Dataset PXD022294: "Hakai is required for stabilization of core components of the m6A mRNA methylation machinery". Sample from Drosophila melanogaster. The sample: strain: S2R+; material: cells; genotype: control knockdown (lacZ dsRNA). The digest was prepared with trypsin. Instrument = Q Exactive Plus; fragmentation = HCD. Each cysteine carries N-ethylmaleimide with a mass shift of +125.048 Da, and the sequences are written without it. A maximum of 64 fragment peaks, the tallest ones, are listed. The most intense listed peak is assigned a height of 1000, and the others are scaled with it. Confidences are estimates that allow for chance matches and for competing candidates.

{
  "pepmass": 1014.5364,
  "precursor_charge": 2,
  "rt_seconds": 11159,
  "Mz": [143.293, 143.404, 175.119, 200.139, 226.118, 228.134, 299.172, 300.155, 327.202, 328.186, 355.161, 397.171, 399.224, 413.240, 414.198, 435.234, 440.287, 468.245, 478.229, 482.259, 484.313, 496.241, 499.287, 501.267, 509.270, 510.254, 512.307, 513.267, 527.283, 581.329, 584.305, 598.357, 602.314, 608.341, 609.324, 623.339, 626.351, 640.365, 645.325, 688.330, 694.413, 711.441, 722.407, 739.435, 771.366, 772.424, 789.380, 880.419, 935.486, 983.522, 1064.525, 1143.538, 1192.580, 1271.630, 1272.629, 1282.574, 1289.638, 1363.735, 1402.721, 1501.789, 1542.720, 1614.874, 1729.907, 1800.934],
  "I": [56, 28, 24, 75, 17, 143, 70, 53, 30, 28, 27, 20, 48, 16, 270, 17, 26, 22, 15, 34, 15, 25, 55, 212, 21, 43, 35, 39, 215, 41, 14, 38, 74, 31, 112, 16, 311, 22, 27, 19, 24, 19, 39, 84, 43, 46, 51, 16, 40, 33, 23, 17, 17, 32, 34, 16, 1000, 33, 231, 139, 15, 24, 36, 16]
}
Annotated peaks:
501.267: y4
602.314: y5
772.424: y7
935.486: y8
1064.525: y9
1192.580: y10
1289.638: y11
645.325: y11(2+)
1402.721: y12
1501.789: y13
1614.874: y14
1729.907: y15
1800.934: y16
228.134: b2
299.172: b3
414.198: b4
527.283: b5
626.351: b6
739.435: b7
584.305: y5-H2O
1271.630: y11-H2O
397.171: b4-NH3
509.270: b5-H2O
510.254: b5-NH3
608.341: b6-H2O
609.324: b6-NH3
722.407: b7-NH3
200.139: a2
499.287: a5
598.357: a6
711.441: a7
226.118: internal-PQ
300.155: internal-LAD
328.186: internal-DIV
355.161: internal-PQE
399.224: internal-ADIV
413.240: internal-LADI
468.245: internal-IPQE
688.330: internal-PQEYGL
1272.629: y11-H2O iso1
Putative peptide: NLADIVIPQEYGLTPQEK
ID confidence: secure
Theoretical neutral mass: 2027.0575 Da
Precursor mass error: +0.4 ppm
Intensity explained: 85%
Protein: Inositol hexakisphosphate and diphosphoinositol-pentakisphosphate kinase (l(1)G0196, Q9VR59)
Position in protein: 783-800
Measured neutral mass: 2027.058 Da